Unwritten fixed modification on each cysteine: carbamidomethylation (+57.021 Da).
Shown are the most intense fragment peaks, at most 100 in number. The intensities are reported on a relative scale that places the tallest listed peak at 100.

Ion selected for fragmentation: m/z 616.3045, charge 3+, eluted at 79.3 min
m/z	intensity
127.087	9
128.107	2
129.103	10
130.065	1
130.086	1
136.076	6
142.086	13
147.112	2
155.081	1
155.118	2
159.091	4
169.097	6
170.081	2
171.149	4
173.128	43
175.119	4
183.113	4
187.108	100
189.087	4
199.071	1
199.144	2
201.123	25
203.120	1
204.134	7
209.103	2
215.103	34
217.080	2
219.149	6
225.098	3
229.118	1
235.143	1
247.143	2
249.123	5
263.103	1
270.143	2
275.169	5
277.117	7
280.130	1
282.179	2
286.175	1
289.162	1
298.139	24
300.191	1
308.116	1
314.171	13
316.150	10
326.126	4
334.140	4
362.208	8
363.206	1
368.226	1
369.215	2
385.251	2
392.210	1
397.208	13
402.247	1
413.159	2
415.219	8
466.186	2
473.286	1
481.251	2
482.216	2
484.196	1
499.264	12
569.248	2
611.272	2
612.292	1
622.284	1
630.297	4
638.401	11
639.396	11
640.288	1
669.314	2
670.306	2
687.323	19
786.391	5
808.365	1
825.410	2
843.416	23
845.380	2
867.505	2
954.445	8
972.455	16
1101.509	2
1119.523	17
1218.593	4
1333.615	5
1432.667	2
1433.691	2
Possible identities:
* DVTVVDVFEGVGMHSAGK (0.99)
PTMs: none
Chemical formula: C80H127N21O27S
Calculated monoisotopic mass: 1845.8931 Da
Intensity explained: 79%
Cleavages seen: 16 of 17
From protein: Dihydroxy-acid dehydratase (ilvD, N0B241)
Residues: 164-181
Neutral mass: 1845.892 Da
Residues whose order the peaks leave open: D1-V2
Annotated peaks:
187.11,a2+
173.13,int. VT-CO
215.10,b2+
201.12,int. VT
298.14,b3-H2O+
843.42,y9+
687.32,y7+
1119.52,y11+
972.46,y10+
397.21,b4-H2O+
314.17,int. VVD
499.26,y5+
129.10,y1-H2O+
316.15,b3+
362.21,y4+
415.22,b4+
954.45,y10-H2O+
277.12,int. FE
204.13,y2+
219.15,int. VF-CO
1333.62,y13+
275.17,y3+
786.39,y8+
249.12,int. FE-CO
171.15,int. VV-CO
630.30,y6+
1218.59,y12+
334.14,int. FEG
183.11,int. VT-H2O
326.13,int. GMH
225.10,int. HS
247.14,int. VF
1101.51,y11-H2O+
825.41,y9-H2O+
669.31,y7-H2O+
147.11,y1+
199.14,int. VV
481.25,y5-H2O+
282.18,int. VTV-H2O
670.31,y7-NH3+
413.16,int. GMHS
612.29,y6-H2O+
300.19,int. VTV
130.09,y1-NH3+

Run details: The sample analysed here came from Hyphomicrobium sp. MC8b. Sample conditions: strain: MC8b; material: cells; medium: mineral minimal medium; time: exponential phase; genome: PRJEB40967. The enzyme used for digestion was trypsin. Instrument | Q Exactive HF.